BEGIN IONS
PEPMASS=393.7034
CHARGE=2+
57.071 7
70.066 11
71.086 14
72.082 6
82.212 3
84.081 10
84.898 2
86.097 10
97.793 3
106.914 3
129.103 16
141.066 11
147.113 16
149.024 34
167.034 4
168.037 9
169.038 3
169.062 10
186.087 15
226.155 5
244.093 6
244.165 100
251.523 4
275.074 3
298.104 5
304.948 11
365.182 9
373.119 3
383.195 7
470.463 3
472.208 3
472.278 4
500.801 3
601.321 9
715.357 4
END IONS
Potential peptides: {"ANELDPK": 0.99}
Mods: none
Chemical formula: C33H55N9O13
Calculated mass: 785.3919 Da
Mass error: +0.4 ppm
Matched intensity: 61%
Backbone bonds with an ion: 5 of 6
Order not fixed by the main ion series: L4-D5
Ions assigned: 147.113 (y1 +K), 244.165 (y2 +P), 472.278 (y4 +LD), 601.321 (y5 +E), 715.357 (y6 +N), 186.087 (b2 +AN), 129.103 (y1-H2O), 226.155 (y2-H2O), 169.062 (b2-NH3), 298.104 (b3-NH3), 244.093 (int. NE), 70.066 (Imm-P), 84.081 (Imm-K-NH3), 86.097 (Imm-L/I)

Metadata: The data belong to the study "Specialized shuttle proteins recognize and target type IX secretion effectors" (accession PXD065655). Taxon: Flavobacterium johnsoniae. Sample details: strain: CJ1827 (streptomycin-resistant derivative of ATCC 17061); material: cell lysate; medium: Casitone Yeast Extract (CYE); extract: anti-GFP co-immunoprecipitation after DSSO cross-linking. Proteolysis was carried out with trypsin. The peptides were measured on Q Exactive Plus. Fragment peaks have been charge-reduced to 1+ wherever their charge could be determined.